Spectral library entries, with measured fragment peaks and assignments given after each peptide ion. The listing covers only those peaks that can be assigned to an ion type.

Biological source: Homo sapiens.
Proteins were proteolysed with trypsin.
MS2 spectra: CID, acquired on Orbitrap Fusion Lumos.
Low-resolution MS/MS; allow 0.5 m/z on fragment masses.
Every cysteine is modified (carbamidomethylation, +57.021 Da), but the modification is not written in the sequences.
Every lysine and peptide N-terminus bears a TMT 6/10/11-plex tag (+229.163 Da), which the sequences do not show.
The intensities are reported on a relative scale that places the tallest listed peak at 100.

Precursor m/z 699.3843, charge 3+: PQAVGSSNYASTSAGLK
376.34 60 y1
377.35 3 y1 iso1
489.43 25 y2
526.40 2 b3
528.46 4 y3-H2O
546.45 88 y3
547.45 5 y3 iso1
567.38 17 b9++
599.44 2 y4-H2O
602.84 22 b10++
617.51 22 y4
625.50 13 b4
637.39 9 b11-H2O++
646.25 10 b11++
704.50 5 y5
731.44 35 b13-H2O++
740.51 5 b13++
767.09 100 b14-H2O++
775.97 10 b14++
795.44 7 b15-H2O++
804.53 65 b15++
856.63 4 b7
861.15 96 b16++
892.61 5 y7
963.65 2 y8
970.72 6 b8
1133.63 5 b9
1204.64 7 b10
1291.73 2 b11
Reliability: 99%

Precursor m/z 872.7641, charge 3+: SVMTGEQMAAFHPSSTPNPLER
547.58 34 b8++ or b3
648.42 10 b4
649.46 5 b4 iso1
725.49 12 y6
726.48 6 y6 iso1
760.75 35 b12++
826.56 4 y7
834.46 8 b6
962.56 14 b7
1000.57 7 y9
1097.65 100 y10
1164.63 5 b9
1234.75 13 y11
1235.72 25 b10
1382.75 23 b11
Reliability: 99%